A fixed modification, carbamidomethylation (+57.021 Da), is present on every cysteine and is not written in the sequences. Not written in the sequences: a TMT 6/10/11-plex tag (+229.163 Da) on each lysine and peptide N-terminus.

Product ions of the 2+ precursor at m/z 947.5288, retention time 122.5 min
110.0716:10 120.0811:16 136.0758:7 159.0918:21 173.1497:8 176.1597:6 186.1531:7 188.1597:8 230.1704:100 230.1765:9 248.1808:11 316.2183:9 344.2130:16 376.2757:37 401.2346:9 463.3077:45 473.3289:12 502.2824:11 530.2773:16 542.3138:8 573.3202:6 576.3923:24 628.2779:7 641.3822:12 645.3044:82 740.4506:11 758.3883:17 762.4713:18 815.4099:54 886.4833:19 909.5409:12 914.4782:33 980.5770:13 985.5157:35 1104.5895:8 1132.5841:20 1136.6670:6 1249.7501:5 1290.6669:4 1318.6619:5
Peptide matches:
1) NGEDLGVAFWISK 0.99
Modifications: only the fixed ones; Chemical formula: C82[13C]8H138N18[15N]2O24; Monoisotopic mass: 1893.0402 Da; Error: +1.5 ppm; Neutral mass: 1893.043 Da; Stretches of unproven order: none
Fragment assignments: 120.08: immonium F | 159.09: immonium W | 230.17: whole tag | 316.22: a(1) | 344.21: b(1) | 376.28: y(1) | 401.23: b(2) | 463.31: y(2) | 502.28: a(3) | 530.28: b(3) | 576.39: y(3) | 628.28: b(4)-NH3 | 645.30: b(4) | 758.39: b(5) | 762.47: y(4) | 815.41: b(6) | 886.48: a(7) | 909.54: y(5) | 914.48: b(7) | 980.58: y(6) | 985.52: b(8) | 1104.59: a(9) | 1132.58: b(9) | 1136.67: y(8) | 1249.75: y(9) | 1290.67: a(10) | 1318.66: b(10)

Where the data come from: This sample is of Homo sapiens origin. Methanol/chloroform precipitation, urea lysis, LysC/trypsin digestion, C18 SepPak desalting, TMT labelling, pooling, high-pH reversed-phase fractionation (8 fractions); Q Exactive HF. Experimental condition: run type: fraction series; material: cells; fraction: 6. Digest: trypsin. Acquisition: HCD on Q Exactive HF.